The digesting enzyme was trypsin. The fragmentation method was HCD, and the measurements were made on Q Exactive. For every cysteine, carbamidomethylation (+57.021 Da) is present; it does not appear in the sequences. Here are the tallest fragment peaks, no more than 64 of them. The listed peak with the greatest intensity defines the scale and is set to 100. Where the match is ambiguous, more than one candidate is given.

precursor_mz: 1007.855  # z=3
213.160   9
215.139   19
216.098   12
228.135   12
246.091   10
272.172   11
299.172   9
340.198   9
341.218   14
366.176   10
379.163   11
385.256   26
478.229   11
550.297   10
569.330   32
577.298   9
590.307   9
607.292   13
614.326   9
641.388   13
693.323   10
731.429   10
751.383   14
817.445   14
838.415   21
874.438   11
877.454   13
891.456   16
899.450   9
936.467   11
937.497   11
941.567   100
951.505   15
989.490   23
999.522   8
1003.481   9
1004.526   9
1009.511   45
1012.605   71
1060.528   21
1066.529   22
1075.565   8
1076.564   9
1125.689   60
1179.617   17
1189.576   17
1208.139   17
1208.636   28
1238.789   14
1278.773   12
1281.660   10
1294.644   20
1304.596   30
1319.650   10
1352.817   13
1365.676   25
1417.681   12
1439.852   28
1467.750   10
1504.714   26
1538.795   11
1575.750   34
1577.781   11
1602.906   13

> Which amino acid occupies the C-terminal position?
Arginine, R.

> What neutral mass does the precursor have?
Result 3020.543 Da; calc: (m/z − 1.00728) × 3.

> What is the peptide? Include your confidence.
TIMNFPNKLEGLANLADLDLSHNDLPR
Reliability: near certain
Close rivals: none close

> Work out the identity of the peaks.
272.172 [y2] | 385.256 [y3] | 614.326 [y5] | 751.383 [y6] | 838.415 [y7] | 951.505 [y8] | 1066.529 [y9] | 1179.617 [y10] | 590.307 [y10²⁺] | 1294.644 [y11] | 1365.676 [y12] | 1208.139 [y22²⁺] | 1281.660 [y23²⁺] | 215.139 [b2] | 607.292 [b5] | 299.172 [internal-LAN] | 340.198 [internal-PNK] | 1208.636 [y22²⁺ isotope]